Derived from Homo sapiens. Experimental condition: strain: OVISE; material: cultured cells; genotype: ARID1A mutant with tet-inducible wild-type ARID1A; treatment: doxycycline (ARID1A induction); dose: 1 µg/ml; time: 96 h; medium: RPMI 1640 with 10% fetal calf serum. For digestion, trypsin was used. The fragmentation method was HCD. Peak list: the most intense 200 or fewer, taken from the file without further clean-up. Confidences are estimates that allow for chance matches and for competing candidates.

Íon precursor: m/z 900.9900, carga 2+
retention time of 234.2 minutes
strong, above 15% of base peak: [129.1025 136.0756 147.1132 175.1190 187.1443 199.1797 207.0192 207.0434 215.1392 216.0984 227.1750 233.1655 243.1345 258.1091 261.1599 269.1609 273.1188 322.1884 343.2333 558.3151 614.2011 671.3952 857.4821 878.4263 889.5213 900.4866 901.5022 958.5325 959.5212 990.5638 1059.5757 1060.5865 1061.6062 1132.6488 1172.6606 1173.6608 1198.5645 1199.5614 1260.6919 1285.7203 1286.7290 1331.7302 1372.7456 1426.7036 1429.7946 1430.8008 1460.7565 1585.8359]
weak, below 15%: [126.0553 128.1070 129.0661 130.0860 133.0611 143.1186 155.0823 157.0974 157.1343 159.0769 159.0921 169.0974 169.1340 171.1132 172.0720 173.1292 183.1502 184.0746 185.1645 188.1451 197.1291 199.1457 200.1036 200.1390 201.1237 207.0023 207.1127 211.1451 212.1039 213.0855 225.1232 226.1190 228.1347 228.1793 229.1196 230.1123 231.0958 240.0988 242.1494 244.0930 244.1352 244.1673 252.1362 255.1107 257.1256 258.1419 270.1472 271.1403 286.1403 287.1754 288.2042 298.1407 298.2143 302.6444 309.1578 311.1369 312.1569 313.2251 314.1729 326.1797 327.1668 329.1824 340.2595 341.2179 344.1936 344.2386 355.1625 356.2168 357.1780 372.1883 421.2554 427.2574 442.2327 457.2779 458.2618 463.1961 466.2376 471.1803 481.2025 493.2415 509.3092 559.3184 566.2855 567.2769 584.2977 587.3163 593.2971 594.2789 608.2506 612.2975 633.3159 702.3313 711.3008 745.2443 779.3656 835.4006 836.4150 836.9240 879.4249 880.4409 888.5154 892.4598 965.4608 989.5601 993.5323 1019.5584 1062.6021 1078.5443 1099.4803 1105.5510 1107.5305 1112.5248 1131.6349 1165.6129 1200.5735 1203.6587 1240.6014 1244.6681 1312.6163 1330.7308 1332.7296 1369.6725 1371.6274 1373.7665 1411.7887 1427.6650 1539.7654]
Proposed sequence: TNGVGSLITTWIHVFR
Probability: 99%
Mods: none | Theoretical neutral mass: 1799.9683 Da | Mass error: -1.6 ppm | Matched intensity: 31% | Source protein: Sulfate transporter (SLC26A2, P50443) | Protein positions: 280-295 | Taxon: Homo sapiens
What each peak is: [(175.1190, "y1"), (322.1884, "y2"), (421.2554, "y3"), (558.3151, "y4"), (671.3952, "y5"), (857.4821, "y6"), (958.5325, "y7"), (1059.5757, "y8"), (1172.6606, "y9"), (1429.7946, "y12"), (216.0984, "b2"), (273.1188, "b3"), (372.1883, "b4"), (1411.7887, "y12-H2O"), (255.1107, "b3-H2O"), (355.1625, "b4-NH3"), (612.2975, "b7-NH3"), (344.1936, "a4"), (271.1403, "int. NGV"), (159.0921, "imm W"), (559.3184, "y4 13C"), (1060.5865, "y8 13C"), (1173.6608, "y9 13C"), (1430.8008, "y12 13C")]